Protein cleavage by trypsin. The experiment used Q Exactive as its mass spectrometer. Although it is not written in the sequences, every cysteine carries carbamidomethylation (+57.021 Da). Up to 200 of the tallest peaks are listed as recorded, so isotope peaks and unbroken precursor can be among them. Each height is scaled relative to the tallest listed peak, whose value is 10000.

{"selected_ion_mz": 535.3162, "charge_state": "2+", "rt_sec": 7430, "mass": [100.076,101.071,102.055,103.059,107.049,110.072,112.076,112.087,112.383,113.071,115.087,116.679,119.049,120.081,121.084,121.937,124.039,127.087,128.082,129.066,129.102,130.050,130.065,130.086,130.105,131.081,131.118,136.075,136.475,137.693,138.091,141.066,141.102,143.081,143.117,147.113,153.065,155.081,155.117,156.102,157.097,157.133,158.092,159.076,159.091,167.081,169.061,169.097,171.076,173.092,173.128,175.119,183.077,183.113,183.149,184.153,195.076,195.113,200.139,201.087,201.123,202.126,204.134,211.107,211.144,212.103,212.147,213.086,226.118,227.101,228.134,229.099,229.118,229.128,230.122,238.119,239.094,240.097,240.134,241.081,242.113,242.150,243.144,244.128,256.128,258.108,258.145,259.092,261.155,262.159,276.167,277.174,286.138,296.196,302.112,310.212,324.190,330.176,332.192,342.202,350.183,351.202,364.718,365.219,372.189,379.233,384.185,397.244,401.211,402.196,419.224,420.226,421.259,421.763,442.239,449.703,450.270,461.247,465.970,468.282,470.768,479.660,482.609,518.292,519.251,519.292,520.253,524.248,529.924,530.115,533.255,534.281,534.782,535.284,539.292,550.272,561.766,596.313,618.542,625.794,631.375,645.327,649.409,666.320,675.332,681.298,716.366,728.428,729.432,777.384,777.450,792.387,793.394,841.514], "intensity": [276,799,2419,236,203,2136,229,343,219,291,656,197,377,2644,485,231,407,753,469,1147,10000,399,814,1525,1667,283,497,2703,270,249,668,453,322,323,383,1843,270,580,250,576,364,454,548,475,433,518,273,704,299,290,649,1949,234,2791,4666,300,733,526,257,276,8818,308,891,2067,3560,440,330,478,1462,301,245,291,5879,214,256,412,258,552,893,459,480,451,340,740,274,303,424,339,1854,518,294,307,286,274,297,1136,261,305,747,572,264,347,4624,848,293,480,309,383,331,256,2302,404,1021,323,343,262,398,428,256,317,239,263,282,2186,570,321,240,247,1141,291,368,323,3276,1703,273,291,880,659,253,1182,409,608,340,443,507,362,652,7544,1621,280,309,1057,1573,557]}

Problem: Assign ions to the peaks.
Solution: 147.11 -> y1 +K, 261.16 -> y2 +N, 332.19 -> y3 +A, 419.22 -> y4 +S, 518.29 -> y5 +V, 631.38 -> y6 +I, 728.43 -> y7 +P, 364.72 -> y7^2, 841.51 -> y8 +I, 421.26 -> y8^2, 229.12 -> b2 +EV, 342.20 -> b3 +I, 129.10 -> y1-18, 130.09 -> y1-17, 243.14 -> y2-18, 244.13 -> y2-17, 401.21 -> y4-18, 402.20 -> y4-17, 211.11 -> b2-18, 324.19 -> b3-18, 102.06 -> a1, 201.12 -> a2, 240.13 -> internal VSA-18, 258.15 -> internal VSA, 310.21 -> internal VIP, 372.19 -> internal VSAN, 397.24 -> internal PIVS, 468.28 -> internal PIVSA, 103.06 -> a1 iso1, 202.13 -> a2 iso1, 230.12 -> b2 iso1, 262.16 -> y2 iso1, 365.22 -> y7^2 iso1, 420.23 -> y4 iso1, 421.76 -> y8^2 iso1, 519.29 -> y5 iso1, 729.43 -> y7 iso1

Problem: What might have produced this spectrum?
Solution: EVIPIVSANK, probability 0.99

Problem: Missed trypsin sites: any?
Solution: None were missed.